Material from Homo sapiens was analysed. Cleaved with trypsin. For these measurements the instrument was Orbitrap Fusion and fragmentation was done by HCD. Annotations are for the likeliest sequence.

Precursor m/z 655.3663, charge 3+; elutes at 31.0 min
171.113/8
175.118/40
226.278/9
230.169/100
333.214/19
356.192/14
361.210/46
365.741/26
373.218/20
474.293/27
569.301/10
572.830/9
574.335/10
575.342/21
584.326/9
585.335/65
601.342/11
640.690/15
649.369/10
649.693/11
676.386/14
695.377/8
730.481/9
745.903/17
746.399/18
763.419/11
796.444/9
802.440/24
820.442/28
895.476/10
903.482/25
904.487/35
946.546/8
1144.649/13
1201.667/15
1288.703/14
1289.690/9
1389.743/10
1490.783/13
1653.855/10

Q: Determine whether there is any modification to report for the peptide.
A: Yes - a TMT 6/10/11-plex tag on the N-terminus and a TMT 6/10/11-plex tag on K11.

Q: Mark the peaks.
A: y1 175.118, y3 373.218, y4 730.481, y4²⁺ 365.741, y6 946.546, y8 1144.649, y8²⁺ 572.830, y9 1201.667, y9²⁺ 601.342, y10 1288.703, y11 1389.743, y11²⁺ 695.377, y12 1490.783, y12²⁺ 745.903, y13²⁺ 802.440, b1 361.210, b2 474.293, b3 575.342, b4 676.386, b5 763.419, b6 820.442, b11²⁺ 796.444, b13²⁺ 895.476, y3-NH3 356.192, a1 333.214, prec-H2O³⁺ 649.369, prec-NH3³⁺ 649.693, internal-SEK(tmt) 574.335, tag ion 230.169, y12²⁺ iso1 746.399

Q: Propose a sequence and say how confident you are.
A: (tmt)-MITTSGPTSEK(tmt)PTR (0.99)

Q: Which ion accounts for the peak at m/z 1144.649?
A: Ion y8 is the peak at m/z 1144.649: the last 8 residues (PTSEKPTR), charge 1+.

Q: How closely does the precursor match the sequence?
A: Since the calculated m/z is 655.3677, the error works out to -2.2 ppm.